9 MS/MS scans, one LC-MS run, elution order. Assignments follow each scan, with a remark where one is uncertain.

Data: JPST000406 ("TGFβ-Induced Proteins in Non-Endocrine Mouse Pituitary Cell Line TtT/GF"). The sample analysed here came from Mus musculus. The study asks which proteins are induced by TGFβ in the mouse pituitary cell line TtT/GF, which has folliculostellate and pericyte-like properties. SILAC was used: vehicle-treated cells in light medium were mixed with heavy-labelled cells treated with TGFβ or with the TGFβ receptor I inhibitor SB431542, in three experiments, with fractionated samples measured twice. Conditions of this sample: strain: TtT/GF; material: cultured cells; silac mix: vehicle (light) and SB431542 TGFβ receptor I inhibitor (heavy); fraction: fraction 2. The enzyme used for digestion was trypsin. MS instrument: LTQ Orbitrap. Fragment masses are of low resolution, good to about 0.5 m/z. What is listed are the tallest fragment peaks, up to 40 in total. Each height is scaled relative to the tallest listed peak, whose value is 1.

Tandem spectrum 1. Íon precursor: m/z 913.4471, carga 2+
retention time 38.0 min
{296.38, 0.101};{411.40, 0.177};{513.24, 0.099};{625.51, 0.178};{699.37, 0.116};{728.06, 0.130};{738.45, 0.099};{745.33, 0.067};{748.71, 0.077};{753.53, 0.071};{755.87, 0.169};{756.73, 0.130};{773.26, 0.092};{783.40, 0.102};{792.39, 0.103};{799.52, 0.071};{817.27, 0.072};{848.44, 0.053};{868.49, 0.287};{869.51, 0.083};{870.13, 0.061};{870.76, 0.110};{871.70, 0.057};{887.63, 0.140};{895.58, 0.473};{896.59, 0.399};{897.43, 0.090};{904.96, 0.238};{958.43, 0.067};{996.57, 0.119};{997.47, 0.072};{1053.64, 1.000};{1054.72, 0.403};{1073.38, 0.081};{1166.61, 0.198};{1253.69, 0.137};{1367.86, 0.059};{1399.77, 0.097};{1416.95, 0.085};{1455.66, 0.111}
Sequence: LEESNSIGQDQTLTER(+6), 0.99
PTMs: a heavy SILAC label on R16 | Molecular formula: C67[13C]6H122N22O32 | Mass error: -0.0 ppm | Explained intensity: 55% | Protein's organism: Mus musculus
Peaks accounted for:
y3: 411.40
y5: 625.51
y6: 753.53
y7: 868.49
y8: 996.57
y9: 1053.64
y10: 1166.61
y11: 1253.69
y12: 1367.86
y13^2: 728.06
y14^2: 792.39
b7: 773.26
b9: 958.43
b10: 1073.38
y14-H2O^2: 783.40
a7: 745.33
y7 M+1: 869.51
y8 M+1: 997.47
y9 M+1: 1054.72

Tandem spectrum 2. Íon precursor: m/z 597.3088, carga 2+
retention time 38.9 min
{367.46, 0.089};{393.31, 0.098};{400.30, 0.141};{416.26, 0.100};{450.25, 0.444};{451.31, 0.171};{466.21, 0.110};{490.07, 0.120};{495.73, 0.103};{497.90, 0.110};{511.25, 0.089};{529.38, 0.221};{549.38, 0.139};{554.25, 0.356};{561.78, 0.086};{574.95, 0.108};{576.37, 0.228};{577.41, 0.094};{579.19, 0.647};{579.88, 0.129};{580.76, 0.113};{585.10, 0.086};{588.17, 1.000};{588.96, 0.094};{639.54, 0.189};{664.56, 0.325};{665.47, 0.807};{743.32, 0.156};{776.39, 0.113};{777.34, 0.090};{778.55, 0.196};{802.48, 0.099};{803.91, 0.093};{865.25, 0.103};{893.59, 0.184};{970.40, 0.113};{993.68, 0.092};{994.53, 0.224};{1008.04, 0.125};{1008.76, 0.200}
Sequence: ANDDIAQEIAK(+6), 0.99
PTMs: a heavy SILAC label on K11 | Molecular formula: C43[13C]6H82N14O20 | Mass error: -0.1 ppm | Explained intensity: 42% | Protein's organism: Mus musculus
Peaks accounted for:
y4: 466.21
y6: 665.47
y7: 778.55
y8: 893.59
y9: 1008.76
b4: 416.26
b5: 529.38
b9: 970.40
y5-H2O: 576.37
b5-H2O: 511.25
parent-H2O^2: 588.17
y5-H2O M+1: 577.41

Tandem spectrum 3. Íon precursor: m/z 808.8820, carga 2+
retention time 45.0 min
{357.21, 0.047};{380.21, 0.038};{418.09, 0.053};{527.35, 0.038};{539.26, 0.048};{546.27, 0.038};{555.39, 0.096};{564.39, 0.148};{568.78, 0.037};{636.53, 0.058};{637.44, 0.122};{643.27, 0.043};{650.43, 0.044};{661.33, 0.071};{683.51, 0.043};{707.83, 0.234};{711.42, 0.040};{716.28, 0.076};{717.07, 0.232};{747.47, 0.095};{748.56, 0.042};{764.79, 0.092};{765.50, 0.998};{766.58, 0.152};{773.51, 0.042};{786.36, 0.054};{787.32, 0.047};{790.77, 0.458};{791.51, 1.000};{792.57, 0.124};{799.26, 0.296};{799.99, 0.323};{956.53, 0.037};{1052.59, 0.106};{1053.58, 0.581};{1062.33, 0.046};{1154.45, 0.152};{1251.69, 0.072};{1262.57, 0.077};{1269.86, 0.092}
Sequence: AIYDTPC(cam)IQAESDK(+6), 0.99
PTMs: carbamidomethylation on C7 and a heavy SILAC label on K14 | Molecular formula: C62[13C]6H107N17O26S | Mass error: -0.0 ppm | Explained intensity: 36% | Protein's organism: Mus musculus
Peaks accounted for:
y5: 555.39
y6: 683.51
y8: 956.53
y9: 1053.58
y9^2: 527.35
y10: 1154.45
y11: 1269.86
y12^2: 717.07
y13^2: 773.51
b5: 564.39
b6: 661.33
b11: 1262.57
y11-H2O: 1251.69
y12-H2O^2: 707.83
b5-H2O: 546.27
b6-H2O: 643.27
parent-H2O^2: 799.99

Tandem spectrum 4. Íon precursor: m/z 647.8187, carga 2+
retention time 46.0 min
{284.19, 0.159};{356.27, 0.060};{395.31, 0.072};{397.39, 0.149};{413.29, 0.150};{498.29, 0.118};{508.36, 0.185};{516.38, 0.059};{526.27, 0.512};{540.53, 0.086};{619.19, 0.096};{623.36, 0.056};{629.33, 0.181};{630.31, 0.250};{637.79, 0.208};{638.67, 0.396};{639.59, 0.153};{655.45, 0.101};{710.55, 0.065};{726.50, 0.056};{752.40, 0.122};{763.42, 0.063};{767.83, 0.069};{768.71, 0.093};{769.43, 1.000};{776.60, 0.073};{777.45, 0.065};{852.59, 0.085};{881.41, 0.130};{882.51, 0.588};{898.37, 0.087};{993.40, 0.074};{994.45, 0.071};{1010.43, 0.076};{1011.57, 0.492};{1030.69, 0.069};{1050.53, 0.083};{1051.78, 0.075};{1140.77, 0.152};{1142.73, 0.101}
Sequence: GPEEINEELMK(+6), 0.99
PTMs: a heavy SILAC label on K11 | Molecular formula: C48[13C]6H89N13O21S | Mass error: +0.8 ppm | Explained intensity: 67% | Protein's organism: Mus musculus
Peaks accounted for:
y3: 397.39
y5: 655.45
y6: 769.43
y7: 882.51
y8: 1011.57
y9: 1140.77
b4: 413.29
b8: 898.37
b4-H2O: 395.31
b6-NH3: 623.36
b8-NH3: 881.41
a5: 498.29
b3 or y2: 284.19
y4-H2O or b5-H2O: 508.36
y4 or b5: 526.27
b7-NH3 or y6-NH3: 752.40
parent-H2O^2: 638.67

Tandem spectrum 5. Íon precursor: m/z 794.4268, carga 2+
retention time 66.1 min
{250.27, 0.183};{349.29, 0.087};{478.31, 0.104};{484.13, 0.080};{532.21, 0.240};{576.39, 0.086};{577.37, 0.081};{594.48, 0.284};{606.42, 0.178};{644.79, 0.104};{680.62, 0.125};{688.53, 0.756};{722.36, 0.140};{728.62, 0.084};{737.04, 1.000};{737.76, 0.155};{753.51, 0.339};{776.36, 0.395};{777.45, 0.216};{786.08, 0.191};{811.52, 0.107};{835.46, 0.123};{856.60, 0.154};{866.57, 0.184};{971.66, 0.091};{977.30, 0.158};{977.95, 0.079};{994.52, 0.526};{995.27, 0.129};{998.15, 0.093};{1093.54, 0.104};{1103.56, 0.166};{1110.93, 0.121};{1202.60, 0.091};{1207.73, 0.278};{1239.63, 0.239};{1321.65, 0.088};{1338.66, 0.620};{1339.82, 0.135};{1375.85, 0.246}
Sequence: DPPANVQLFQEVPK(+6), 0.99
PTMs: a heavy SILAC label on K14 | Molecular formula: C66[13C]6H112N18O22 | Mass error: -0.6 ppm | Explained intensity: 67% | Protein's organism: Mus musculus
Peaks accounted for:
y2: 250.27
y3: 349.29
y4: 478.31
y5: 606.42
y6: 753.51
y7: 866.57
y8: 994.52
y10: 1207.73
y12: 1375.85
y12^2: 688.53
y13^2: 737.04
b6: 594.48
b7: 722.36
b8: 835.46
b11: 1239.63
b12: 1338.66
b6-H2O: 576.39
b12-NH3: 1321.65
b10-NH3 or y9: 1093.54
b12 M+1: 1339.82

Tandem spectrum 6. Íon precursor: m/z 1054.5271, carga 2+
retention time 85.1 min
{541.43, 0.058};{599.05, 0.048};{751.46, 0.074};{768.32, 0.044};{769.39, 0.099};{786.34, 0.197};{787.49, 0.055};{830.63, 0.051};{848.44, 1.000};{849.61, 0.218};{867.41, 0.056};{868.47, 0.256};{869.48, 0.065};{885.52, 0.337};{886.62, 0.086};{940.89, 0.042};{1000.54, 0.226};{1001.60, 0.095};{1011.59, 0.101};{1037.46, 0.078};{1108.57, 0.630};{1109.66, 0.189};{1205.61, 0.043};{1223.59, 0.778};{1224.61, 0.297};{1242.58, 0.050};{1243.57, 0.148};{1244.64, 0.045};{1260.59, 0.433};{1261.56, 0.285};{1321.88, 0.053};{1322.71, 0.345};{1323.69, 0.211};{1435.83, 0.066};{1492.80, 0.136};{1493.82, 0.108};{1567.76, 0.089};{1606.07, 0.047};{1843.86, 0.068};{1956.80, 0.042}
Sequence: NLC(cam)DLGIVDPYPPLC(cam)DIK(+6), 0.99
PTMs: carbamidomethylation on C3, carbamidomethylation on C15 and a heavy SILAC label on K18 | Molecular formula: C87[13C]6H148N22O29S2 | Mass error: -1.4 ppm | Explained intensity: 95% | Protein's organism: Mus musculus
Peaks accounted for:
y4: 541.43
y6: 751.46
y7: 848.44
y8: 1011.59
y9: 1108.57
y10: 1223.59
y11: 1322.71
y12: 1435.83
y13: 1492.80
y14: 1606.07
y16^2: 940.89
b7: 786.34
b8: 885.52
b9: 1000.54
b11: 1260.59
b14: 1567.76
y10-H2O: 1205.61
b7-H2O: 768.32
b7-NH3: 769.39
b8-H2O: 867.41
b8-NH3: 868.47
b11-H2O: 1242.58
b11-NH3: 1243.57
b7 M+1: 787.49
y7 M+1: 849.61
b8-NH3 M+1: 869.48
b8 M+1: 886.62
b9 M+1: 1001.60
y9 M+1: 1109.66
y10 M+1: 1224.61
b11-NH3 M+1: 1244.64
b11 M+1: 1261.56
y11 M+1: 1323.69
y13 M+1: 1493.82

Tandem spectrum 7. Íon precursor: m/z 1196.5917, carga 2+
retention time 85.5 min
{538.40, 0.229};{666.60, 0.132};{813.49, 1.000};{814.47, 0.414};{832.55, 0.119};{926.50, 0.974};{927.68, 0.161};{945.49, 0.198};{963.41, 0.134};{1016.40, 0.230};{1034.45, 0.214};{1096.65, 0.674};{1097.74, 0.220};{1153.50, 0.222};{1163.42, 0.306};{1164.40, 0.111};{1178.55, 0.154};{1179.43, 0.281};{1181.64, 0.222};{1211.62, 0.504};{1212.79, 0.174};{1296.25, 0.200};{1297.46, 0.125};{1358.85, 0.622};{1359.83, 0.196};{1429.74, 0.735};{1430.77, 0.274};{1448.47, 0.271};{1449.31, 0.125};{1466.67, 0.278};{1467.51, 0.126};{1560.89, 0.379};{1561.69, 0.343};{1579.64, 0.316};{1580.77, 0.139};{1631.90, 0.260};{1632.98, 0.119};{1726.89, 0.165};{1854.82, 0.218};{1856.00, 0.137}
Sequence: SVDETTQAMAFDGIIFQGQSLK(+6), 0.99
PTMs: a heavy SILAC label on K22 | Molecular formula: C98[13C]6H164N26O36S | Mass error: -1.5 ppm | Explained intensity: 89% | Protein's organism: Mus musculus
Peaks accounted for:
y5: 538.40
y7: 813.49
y8: 926.50
y10: 1096.65
y11: 1211.62
y12: 1358.85
y13: 1429.74
y14: 1560.89
y15: 1631.90
b8: 832.55
b9: 963.41
b10: 1034.45
b11: 1181.64
b14: 1466.67
b15: 1579.64
b16: 1726.89
b17: 1854.82
b9-H2O: 945.49
b10-H2O: 1016.40
b11-H2O: 1163.42
a11 or y21^2: 1153.50
y7 M+1: 814.47
y8 M+1: 927.68
y10 M+1: 1097.74
b11-H2O M+1: 1164.40
y11 M+1: 1212.79
y12 M+1: 1359.83
y13 M+1: 1430.77
b14 M+1: 1467.51
y14 M+1: 1561.69
b15 M+1: 1580.77
y15 M+1: 1632.98
b17 M+1: 1856.00

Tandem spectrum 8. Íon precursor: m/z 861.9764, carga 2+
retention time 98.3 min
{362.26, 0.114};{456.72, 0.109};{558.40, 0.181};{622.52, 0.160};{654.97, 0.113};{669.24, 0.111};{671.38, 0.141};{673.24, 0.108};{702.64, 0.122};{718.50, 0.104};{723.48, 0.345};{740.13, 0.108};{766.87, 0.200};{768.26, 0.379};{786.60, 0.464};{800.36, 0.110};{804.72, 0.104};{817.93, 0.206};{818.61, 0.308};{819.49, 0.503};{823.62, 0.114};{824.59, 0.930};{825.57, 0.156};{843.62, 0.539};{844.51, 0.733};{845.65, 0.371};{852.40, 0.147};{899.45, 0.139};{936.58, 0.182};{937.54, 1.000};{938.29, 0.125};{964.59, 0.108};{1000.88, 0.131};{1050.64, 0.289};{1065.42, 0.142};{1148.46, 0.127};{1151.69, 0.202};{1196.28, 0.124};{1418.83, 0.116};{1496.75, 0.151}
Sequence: ILDDDTIITTLENLK(+6), 0.99
PTMs: a heavy SILAC label on K15 | Molecular formula: C69[13C]6H129N17O28 | Mass error: -0.7 ppm | Explained intensity: 42% | Protein's organism: Mus musculus
Peaks accounted for:
y5: 622.52
y6: 723.48
y7: 824.59
y8: 937.54
y9: 1050.64
y10: 1151.69
y13: 1496.75
b6: 673.24
b7: 786.60
b8: 899.45
y3-H2O: 362.26
y13-H2O^2: 740.13
y7 M+1: 825.57

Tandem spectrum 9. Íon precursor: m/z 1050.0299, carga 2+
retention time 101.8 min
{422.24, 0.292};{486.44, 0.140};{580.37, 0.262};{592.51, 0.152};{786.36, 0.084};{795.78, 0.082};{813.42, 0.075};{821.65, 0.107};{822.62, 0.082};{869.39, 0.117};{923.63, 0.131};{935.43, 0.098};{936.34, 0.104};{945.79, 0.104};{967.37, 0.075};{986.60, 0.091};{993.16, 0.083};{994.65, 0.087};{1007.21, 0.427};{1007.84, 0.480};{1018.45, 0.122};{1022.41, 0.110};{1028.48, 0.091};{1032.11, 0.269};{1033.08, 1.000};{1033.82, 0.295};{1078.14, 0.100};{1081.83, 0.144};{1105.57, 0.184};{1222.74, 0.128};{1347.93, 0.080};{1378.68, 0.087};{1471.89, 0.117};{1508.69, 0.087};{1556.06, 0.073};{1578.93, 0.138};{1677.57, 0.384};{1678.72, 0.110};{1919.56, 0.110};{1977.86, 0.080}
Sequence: DYQEIAGQLSC(cam)LEAVLQR(+6), 0.80 or something else, 0.20
Peaks accounted for:
y3: 422.24
y5: 592.51
y8: 994.65
y9: 1081.83
b9: 1018.45
b10: 1105.57
b12: 1378.68
b14: 1578.93
b15: 1677.57
b15 M+1: 1678.72